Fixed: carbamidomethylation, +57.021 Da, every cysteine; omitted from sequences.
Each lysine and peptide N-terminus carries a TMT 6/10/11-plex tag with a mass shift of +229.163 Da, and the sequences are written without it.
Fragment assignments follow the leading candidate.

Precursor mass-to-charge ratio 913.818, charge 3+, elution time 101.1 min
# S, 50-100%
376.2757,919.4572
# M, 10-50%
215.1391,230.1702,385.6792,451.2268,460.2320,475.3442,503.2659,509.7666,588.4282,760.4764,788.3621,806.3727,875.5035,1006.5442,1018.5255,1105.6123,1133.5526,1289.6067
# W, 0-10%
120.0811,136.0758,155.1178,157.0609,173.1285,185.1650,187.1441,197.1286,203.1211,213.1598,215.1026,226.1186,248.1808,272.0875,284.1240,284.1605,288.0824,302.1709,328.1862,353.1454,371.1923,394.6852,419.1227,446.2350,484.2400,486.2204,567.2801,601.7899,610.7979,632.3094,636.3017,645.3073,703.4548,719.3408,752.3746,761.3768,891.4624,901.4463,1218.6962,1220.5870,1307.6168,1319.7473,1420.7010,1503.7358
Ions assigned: 185.1650 internal IV-CO | 187.1441 internal LT-CO | 197.1286 internal LT-H2O | 213.1598 internal IV | 215.1026 internal VD | 215.1391 internal LT | 230.1702 intact tag | 284.1605 internal SLT-H2O | 288.0824 internal DGD | 302.1709 internal SLT | 328.1862 internal IVD | 376.2757 y(1) | 419.1227 internal MDGD | 475.3442 y(2) | 503.2659 b(3) | 588.4282 y(3) | 632.3094 b(4) | 703.4548 y(4) | 719.3408 b(5) | 760.4764 y(5) | 788.3621 b(6)-H2O | 806.3727 b(6) | 875.5035 y(6) | 891.4624 a(7) | 901.4463 b(7)-H2O | 919.4572 b(7) | 1006.5442 y(7) | 1018.5255 b(8) | 1105.6123 y(8) | 1133.5526 b(9) | 1218.6962 y(9) | 1220.5870 b(10) | 1289.6067 b(11)-H2O | 1307.6168 b(11) | 1319.7473 y(10) | 1420.7010 b(12) | 1503.7358 b(13)-H2O
Rank 1: GTDESSIVDSSLTLVMDGDLVK (prob. 99%)
Theoretical neutral mass: 2738.4301 Da
Matched intensity: 78%
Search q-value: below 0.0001
Residues whose order the peaks leave open: G1-D3

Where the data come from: The sample was prepared from Synechococcus elongatus PCC 7942 = FACHB-805. Proteomic analysis of a Synechococcus elongatus PCC 7942 strain engineered for inducible sucrose secretion, to see how sucrose export changes the proteome. Samples were TMT-labelled and pooled, so the single run holds several conditions mixed together. Conditions of this sample: strain: PCC 7942. The peptides result from digestion with trypsin. Which instrument? Q Exactive HF.